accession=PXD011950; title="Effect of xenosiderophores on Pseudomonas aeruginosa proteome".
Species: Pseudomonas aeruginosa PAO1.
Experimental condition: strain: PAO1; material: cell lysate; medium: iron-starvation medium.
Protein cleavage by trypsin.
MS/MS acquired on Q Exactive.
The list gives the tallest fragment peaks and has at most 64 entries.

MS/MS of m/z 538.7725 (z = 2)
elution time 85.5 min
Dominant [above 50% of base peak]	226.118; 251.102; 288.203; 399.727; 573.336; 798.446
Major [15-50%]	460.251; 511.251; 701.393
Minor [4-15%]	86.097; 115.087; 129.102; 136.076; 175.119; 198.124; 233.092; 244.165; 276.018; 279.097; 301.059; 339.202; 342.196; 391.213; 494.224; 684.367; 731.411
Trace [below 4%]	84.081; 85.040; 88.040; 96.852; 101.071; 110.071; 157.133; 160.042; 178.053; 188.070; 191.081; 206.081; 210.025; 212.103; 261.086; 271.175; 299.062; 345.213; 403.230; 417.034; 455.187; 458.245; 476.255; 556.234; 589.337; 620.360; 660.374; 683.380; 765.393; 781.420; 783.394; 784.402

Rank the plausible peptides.
DYPQLGDIR (prob. 99%)

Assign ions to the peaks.
86.097 (imm. L/I), 88.040 (a1), 101.071 (imm. Q), 136.076 (imm. Y), 175.119 (y1), 198.124 (int(PQ-28)), 226.118 (int(PQ)), 251.102 (a2), 261.086 (b2-18), 271.175 (y2-17), 279.097 (b2), 288.203 (y2), 339.202 (int(PQL)), 342.196 (y6-18^2), 391.213 (y7-17^2), 399.727 (y7^2), 403.230 (y3), 460.251 (y4), 511.251 (int(PQLGD)), 573.336 (y5), 683.380 (y6-18), 684.367 (y6-17), 701.393 (y6), 781.420 (y7-17), 798.446 (y7)

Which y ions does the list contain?
y1, y2, y3, y4, y5, y6 and y7.

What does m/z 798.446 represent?
The identity of the m/z 798.446 peak is y7: the last 7 residues (PQLGDIR), charge 1+.

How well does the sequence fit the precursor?
Computed m/z 538.7722, giving +0.6 ppm error.